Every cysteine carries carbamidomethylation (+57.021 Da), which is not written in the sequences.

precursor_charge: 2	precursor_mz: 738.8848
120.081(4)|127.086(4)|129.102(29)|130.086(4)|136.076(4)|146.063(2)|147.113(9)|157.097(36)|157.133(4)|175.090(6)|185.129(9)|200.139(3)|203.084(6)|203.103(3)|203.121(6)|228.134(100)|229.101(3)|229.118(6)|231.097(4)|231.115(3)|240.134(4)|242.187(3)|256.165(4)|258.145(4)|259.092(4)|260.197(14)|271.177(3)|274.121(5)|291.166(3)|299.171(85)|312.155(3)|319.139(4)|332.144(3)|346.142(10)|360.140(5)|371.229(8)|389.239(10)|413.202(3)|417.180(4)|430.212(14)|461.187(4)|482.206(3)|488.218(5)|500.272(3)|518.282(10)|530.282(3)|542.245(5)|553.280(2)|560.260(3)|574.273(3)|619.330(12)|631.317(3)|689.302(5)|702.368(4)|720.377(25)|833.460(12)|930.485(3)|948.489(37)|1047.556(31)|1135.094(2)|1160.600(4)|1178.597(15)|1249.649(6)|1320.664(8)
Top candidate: (carb)-LAAMVDITTEELK
Match confidence: almost certain
Modified residues: carbamylation on the N-terminus | Elemental formula: C63H109N15O23S | Theoretical neutral mass: 1475.7541 Da | Intensity explained: 85% | Bonds covered: 12 of 12 | Source protein: Interleukin-1 receptor-associated kinase 4 (IRAK4, Q9NWZ3) | Location: 215-227
Fragment matches:
120.081(4) ?|127.086(4) ?|129.102(29) a1|130.086(4) y1-17|136.076(4) ?|146.063(2) ?|147.113(9) y1|157.097(36) b1|157.133(4) ?|175.090(6) int. AM-28|185.129(9) ?|200.139(3) a2|203.084(6) int. AM|203.103(3) int. TT|203.121(6) int. MV-28|228.134(100) b2|229.101(3) ?|229.118(6) int. DI|231.097(4) int. TE|231.115(3) int. MV|240.134(4) ?|242.187(3) y2-18|256.165(4) ?|258.145(4) ?|259.092(4) int. EE|260.197(14) y2|271.177(3) a3|274.121(5) int. AAM|291.166(3) ?|299.171(85) b3|312.155(3) ?|319.139(4) ?|332.144(3) int. TTE|346.142(10) int. MVD|360.140(5) int. TEE|371.229(8) y3-18|389.239(10) y3|413.202(3) ?|417.180(4) int. AMVD|430.212(14) b4|461.187(4) int. TTEE|482.206(3) ?|488.218(5) ?|500.272(3) y4-18|518.282(10) y4|530.282(3) ?|542.245(5) ?|553.280(2) ?|560.260(3) ?|574.273(3) ?|619.330(12) y5|631.317(3) ?|689.302(5) ?|702.368(4) y6-18|720.377(25) y6|833.460(12) y7|930.485(3) y8-18|948.489(37) y8|1047.556(31) y9|1135.094(2) ?|1160.600(4) ?|1178.597(15) y10|1249.649(6) ?|1320.664(8) y12

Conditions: Sample species: Homo sapiens. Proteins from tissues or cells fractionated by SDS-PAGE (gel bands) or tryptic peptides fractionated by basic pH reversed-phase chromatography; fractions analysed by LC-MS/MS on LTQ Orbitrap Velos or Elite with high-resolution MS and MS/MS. Conditions of this sample: clinical group: histologically normal; time: adult; material: monocytes; extract: basic reversed-phase peptide fractionation; method: basic reversed-phase fractionation, LTQ Orbitrap Elite; fraction: 12. The sample was digested using trypsin. Fragmentation: HCD.